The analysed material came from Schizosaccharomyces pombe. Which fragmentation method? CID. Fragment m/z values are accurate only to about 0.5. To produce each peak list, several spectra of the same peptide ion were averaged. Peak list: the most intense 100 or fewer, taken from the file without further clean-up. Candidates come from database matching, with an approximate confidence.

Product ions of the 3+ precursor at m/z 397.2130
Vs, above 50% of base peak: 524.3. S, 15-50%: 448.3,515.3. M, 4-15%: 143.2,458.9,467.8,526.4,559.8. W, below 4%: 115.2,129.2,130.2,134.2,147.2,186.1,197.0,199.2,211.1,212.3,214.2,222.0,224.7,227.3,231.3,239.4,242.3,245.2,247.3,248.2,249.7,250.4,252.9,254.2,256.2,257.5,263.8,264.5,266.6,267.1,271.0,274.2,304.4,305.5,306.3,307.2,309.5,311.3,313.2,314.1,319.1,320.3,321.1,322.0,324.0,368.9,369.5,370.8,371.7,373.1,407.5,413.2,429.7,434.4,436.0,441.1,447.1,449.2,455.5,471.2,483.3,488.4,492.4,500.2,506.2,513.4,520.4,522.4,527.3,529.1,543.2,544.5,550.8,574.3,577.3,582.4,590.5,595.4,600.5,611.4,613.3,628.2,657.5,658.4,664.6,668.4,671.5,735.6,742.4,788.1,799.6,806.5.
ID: AAIKAASEGPM(ox)K, 0.99
Modified residues: oxidation on M11 | Calculated mass: 1188.6173 Da | Bonds covered: 6 of 11 | Residues whose order the peaks leave open: K4-A6, G9-K12
Ion assignments: y4 (448.3); y5 (577.3); y9^2 (467.8); y10^2 (524.3); y11^2 (559.8); b2 (143.2); b6 (526.4); b7 (613.3); b8 (742.4); y9-H2O^2 (458.9); y10-H2O^2 (515.3); y11-H2O^2 (550.8); b7-H2O (595.4); y4 iso1 (449.2); b6 iso1 (527.3)